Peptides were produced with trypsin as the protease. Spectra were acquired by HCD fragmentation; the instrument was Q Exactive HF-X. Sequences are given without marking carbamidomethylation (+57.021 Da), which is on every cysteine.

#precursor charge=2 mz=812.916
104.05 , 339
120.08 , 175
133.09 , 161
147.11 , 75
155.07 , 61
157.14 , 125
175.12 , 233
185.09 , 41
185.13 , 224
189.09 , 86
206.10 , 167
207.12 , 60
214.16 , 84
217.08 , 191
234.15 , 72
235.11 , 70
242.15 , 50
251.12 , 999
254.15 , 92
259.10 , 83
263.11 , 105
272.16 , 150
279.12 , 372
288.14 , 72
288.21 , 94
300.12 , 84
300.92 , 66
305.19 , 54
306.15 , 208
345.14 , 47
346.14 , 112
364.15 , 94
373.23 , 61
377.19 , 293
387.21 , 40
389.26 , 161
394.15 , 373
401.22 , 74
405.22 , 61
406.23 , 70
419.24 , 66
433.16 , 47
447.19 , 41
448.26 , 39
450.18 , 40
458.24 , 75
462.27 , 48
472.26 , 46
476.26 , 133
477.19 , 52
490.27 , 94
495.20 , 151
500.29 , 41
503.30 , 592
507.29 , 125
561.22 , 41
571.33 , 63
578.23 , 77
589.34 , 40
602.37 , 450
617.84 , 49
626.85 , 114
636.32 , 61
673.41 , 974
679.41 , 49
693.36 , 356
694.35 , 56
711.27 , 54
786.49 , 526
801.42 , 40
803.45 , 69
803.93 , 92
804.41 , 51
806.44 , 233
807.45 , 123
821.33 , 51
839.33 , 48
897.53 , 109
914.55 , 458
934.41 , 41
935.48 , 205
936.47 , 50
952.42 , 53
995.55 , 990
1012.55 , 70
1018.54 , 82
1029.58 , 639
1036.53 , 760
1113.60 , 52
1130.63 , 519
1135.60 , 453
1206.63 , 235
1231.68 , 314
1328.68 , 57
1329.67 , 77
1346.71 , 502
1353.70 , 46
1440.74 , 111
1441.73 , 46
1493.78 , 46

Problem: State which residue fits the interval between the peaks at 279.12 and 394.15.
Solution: The two peaks differ by 115.03; this matches aspartate (D), residue mass 115.03.

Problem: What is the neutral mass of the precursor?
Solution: 1623.817 Da; that is (m/z − 1.00728) times 2.

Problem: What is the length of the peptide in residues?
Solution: Residue count: 14.

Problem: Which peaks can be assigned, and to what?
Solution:
104.05: imm. M
120.08: imm. F
175.12: y1
189.09: internal DT-CO
214.16: internal QL-CO
217.08: internal DT
235.11: internal FD-CO
242.15: internal QL
251.12: a2
263.11: internal FD
279.12: b2
288.21: y2
345.14: internal TDQ
346.14: internal FDT-H2O
364.15: internal FDT
389.26: y3
394.15: b3
433.16: internal DTTD
477.19: b4-H2O
495.20: b4
503.30: y4
602.37: y5
673.41: y6
711.27: b6
786.49: y7
804.41: precursor-NH3++
821.33: b7-H2O
839.33: b7
897.53: y8-NH3
914.55: y8
934.41: b8-H2O
952.42: b8
1012.55: y9-NH3
1029.58: y9
1113.60: y10-NH3
1130.63: y10
1231.68: y11
1328.68: y12-H2O
1329.67: y12-NH3
1346.71: y12
1493.78: y13

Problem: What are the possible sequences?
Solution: MFDTTDQLAVNTIR (prob. 99%)
Probably mixed in: IASFAVTELGETTASK, 2+, precursor 812.93. Ions: y1 147.11, b2 185.13, y2 234.15, b3 272.16, y3 305.19, y4 406.23, b4 419.24, b5 490.27, y5 507.29, b6 589.34, y7 693.36, y8 806.44, y9 935.48, y10 1036.53, y11 1135.60, y12 1206.63, y14 1440.74